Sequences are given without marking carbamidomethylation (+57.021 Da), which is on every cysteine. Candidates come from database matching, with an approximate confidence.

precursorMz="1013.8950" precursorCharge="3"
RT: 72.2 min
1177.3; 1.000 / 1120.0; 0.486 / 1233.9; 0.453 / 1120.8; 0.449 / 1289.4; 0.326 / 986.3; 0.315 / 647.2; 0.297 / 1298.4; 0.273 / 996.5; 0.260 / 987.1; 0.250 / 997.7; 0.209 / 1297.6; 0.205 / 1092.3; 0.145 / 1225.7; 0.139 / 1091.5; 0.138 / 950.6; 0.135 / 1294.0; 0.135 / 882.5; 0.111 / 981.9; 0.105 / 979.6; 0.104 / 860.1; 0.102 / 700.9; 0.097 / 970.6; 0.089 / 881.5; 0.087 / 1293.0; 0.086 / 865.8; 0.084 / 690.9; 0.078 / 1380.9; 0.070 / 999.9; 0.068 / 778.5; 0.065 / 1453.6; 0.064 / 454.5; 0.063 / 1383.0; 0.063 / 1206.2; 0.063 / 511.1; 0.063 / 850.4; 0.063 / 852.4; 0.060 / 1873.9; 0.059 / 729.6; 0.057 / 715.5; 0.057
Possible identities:
1. M(ox)EGIQLNGPIPISFFSPPQLQTVILKR (0.90)
Modified residues: oxidation on M1
Elemental formula: C140H227N35O38S
Precursor error: +0.2 ppm
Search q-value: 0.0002
Peak labels:
729.6 → y6
970.6 → y8
1293.0 → y11
647.2 → y11(2+)
881.5 → y15(2+)
1873.9 → y16
986.3 → y17(2+)
1091.5 → y19(2+)
1120.0 → y20(2+)
1297.6 → y23(2+)
1092.3 → b20(2+)

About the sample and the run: The specimen is from Arabidopsis thaliana. Recorded for this sample: material: plasma membrane fraction, GFP-trap co-immunoprecipitate. The digestion used trypsin. Measured on LTQ Orbitrap Elite (CID). Fragment m/z values are accurate only to about 0.5.